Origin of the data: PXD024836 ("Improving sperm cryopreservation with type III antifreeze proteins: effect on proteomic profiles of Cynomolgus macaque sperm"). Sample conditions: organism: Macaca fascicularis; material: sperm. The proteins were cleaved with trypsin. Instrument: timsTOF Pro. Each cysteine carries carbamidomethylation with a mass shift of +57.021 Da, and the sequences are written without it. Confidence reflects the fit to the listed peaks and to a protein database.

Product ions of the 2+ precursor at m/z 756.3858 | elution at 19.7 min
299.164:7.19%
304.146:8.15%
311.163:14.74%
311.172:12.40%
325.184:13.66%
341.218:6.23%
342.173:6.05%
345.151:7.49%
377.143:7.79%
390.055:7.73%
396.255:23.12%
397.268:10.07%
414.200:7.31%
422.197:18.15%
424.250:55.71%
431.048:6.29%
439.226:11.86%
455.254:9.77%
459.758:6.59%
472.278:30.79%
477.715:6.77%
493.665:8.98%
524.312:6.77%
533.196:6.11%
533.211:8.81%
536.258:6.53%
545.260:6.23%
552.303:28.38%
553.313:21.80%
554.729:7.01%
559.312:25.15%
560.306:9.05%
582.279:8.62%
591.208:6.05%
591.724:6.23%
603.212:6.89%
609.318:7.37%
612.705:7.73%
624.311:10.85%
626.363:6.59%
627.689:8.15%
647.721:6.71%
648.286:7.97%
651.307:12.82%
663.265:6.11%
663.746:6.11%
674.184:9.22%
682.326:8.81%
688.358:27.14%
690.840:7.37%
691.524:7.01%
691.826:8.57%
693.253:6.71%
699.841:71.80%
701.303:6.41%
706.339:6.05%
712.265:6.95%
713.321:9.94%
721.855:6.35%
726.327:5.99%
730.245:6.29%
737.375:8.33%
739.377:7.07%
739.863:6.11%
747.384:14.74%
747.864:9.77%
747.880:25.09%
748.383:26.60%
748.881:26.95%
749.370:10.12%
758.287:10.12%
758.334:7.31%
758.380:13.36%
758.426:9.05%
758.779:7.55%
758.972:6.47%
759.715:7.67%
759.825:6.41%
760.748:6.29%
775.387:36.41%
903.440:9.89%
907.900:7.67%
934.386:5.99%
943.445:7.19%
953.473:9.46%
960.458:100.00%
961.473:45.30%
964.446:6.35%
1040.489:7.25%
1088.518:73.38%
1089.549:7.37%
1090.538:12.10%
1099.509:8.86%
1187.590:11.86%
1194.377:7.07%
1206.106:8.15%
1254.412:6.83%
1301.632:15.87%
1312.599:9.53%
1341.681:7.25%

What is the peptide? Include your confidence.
{"LPNVQGQSESPSIR": "99%"}

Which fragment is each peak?
325.184 b3+; 342.173 internal NVQ; 396.255 a4+; 424.250 b4+; 439.226 internal PNVQ; 455.254 y4-NH3+; 472.278 y4+; 524.312 a5+; 536.258 y10-NH3++; 552.303 b5+; 559.312 y5+; 609.318 b6+; 651.307 y12++; 688.358 y6+; 690.840 y13-H2O++; 699.841 y13++; 737.375 b7+; 747.384 precursor-H2O++; 747.880 precursor-NH3++; 748.383 precursor-NH3++ 13C; 748.881 precursor-NH3++ 13C2; 775.387 y7+; 903.440 y8+; 943.445 y9-NH3+; 953.473 b9+; 960.458 y9+; 1040.489 b10+; 1088.518 y10+; 1187.590 y11+; 1301.632 y12+